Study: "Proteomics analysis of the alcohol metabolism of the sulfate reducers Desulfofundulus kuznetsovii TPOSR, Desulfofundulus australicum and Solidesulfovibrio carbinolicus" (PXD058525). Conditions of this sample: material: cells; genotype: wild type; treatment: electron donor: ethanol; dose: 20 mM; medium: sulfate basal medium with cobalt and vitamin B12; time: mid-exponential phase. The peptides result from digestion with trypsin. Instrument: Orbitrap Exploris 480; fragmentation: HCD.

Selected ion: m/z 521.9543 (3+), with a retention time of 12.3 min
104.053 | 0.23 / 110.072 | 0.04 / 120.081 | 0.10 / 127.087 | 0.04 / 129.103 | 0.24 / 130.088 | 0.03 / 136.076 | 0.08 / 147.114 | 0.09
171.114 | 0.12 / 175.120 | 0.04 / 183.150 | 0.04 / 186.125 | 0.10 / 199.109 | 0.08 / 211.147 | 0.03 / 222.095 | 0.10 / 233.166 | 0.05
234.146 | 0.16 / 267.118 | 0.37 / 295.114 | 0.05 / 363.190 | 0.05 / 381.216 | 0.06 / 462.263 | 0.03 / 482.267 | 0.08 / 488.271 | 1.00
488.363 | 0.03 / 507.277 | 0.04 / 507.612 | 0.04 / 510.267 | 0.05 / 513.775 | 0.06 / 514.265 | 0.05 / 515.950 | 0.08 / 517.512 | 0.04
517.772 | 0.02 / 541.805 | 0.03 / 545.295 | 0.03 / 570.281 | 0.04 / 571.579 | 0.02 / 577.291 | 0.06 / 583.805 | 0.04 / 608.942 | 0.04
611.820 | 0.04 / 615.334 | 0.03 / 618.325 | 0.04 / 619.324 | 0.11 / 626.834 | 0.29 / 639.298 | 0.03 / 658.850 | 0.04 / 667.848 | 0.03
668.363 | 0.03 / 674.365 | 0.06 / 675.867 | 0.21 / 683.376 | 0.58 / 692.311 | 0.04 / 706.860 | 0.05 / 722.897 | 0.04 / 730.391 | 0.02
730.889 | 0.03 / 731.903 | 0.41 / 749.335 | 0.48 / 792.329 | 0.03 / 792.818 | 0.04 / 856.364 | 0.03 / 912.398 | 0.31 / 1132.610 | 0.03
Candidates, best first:
1) TPLIRSEKEEFSK (prob. 99%)
Mods: none
Theoretical neutral mass: 1562.8304 Da
Mass error: +6.8 ppm
Protein: Uncharacterized protein (C3Y92_09710, A0A4P6HLL8)
Neutral mass: 1562.841 Da
Residues the ladder does not order: I4-K8
Annotated peaks:
imm(F): 120.081
y1-H2O: 129.103
y1-NH3: 130.088
y1: 147.114
a2: 171.114
b2: 199.109
y2: 234.146
y3: 381.216
y12+++: 488.271
p-H2O+++: 515.950
b10-NH3++: 583.805
y10-NH3++: 618.325
y10++: 626.834
y5: 639.298
y11-H2O++: 674.365
y11++: 683.376
y12-H2O++: 722.897
y12++: 731.903